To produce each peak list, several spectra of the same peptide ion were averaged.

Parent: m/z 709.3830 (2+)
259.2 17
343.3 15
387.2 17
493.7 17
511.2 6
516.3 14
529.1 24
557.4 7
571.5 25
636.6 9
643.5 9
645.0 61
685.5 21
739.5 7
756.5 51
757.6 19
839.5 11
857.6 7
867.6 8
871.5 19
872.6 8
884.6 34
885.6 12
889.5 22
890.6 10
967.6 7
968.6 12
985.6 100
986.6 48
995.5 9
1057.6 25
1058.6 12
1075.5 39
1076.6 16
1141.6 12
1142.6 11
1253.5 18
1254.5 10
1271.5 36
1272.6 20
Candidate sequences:
1) EFGVTQARWPVK - high
PTMs: none; Molecular formula: C66H100N18O17; Calculated mass: 1416.7514 Da; Backbone bonds with an ion: 9 of 11; Stretches of unproven order: G3-V4, P10-V11
Marked peaks:
259.2 17 b2-H2O
343.3 15 y3
387.2 17 unassigned
493.7 17 unassigned
511.2 6 y4-H2O
516.3 14 b5-H2O
529.1 24 unassigned
557.4 7 unassigned
571.5 25 y10++
636.6 9 unassigned
643.5 9 unassigned
645.0 61 y11++
685.5 21 y5
739.5 7 y6-NH3
756.5 51 y6
757.6 19 y6 13C
839.5 11 unassigned
857.6 7 unassigned
867.6 8 y7-NH3
871.5 19 b8-H2O
872.6 8 b8-H2O 13C
884.6 34 y7
885.6 12 y7 13C
889.5 22 b8
890.6 10 b8 13C
967.6 7 y8-H2O
968.6 12 y8-NH3
985.6 100 y8
986.6 48 y8 13C
995.5 9 unassigned
1057.6 25 b9-H2O
1058.6 12 b9-H2O 13C
1075.5 39 b9
1076.6 16 b9 13C
1141.6 12 y10
1142.6 11 y10 13C
1253.5 18 unassigned
1254.5 10 unassigned
1271.5 36 b11
1272.6 20 b11 13C

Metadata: The sample analysed here came from Schizosaccharomyces pombe. Tandem mass spectra were obtained by CID. Fragment masses are of low resolution, good to about 0.5 m/z.